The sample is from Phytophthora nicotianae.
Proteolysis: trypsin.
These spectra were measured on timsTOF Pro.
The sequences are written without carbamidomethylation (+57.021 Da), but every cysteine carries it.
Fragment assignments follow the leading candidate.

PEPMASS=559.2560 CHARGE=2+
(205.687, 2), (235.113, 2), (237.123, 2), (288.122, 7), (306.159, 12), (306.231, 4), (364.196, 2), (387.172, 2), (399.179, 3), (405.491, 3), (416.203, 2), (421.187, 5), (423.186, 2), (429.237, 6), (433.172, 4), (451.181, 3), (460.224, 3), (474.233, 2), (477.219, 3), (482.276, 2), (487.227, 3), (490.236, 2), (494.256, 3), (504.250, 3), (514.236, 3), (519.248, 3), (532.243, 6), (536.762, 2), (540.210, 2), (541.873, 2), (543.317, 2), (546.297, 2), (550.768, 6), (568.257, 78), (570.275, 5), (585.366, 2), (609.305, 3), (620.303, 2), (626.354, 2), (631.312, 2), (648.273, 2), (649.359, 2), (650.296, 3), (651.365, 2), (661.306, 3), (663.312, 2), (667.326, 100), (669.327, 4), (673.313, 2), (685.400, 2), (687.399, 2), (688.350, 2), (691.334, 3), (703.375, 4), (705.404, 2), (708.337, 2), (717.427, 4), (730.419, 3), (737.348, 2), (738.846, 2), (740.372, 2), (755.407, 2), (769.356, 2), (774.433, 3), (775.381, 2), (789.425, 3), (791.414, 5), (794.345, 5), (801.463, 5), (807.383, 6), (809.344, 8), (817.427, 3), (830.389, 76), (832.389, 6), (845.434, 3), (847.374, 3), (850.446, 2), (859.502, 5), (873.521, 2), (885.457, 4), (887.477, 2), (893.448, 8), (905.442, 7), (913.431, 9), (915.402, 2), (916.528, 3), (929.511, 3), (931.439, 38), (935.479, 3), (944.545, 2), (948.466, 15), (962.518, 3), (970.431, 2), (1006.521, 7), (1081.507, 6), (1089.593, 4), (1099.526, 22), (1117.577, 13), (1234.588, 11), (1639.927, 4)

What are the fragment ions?
306.16	y2
421.19	y3
568.26	y4
667.33	y5
830.39	y6
931.44	y7
288.12	b3
451.18	b4
650.30	y5-NH3
913.43	y7-H2O
433.17	b4-H2O
532.24	b5-H2O
794.35	b7-H2O
423.19	a4

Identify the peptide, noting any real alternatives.
GETYVFDMR, 99%

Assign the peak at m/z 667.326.
m/z 667.326 is labelled y5, which refers to the last 5 residues (VFDMR), charge 1+.

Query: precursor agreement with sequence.
The calculated m/z comes out at 559.2528, for an error of +5.8 ppm.

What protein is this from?
Pentatricopeptide repeat-containing protein (AM587_10012861, A0A0W8CRC7), residues 541 to 549; the same sequence is also encoded elsewhere (other genes: 2).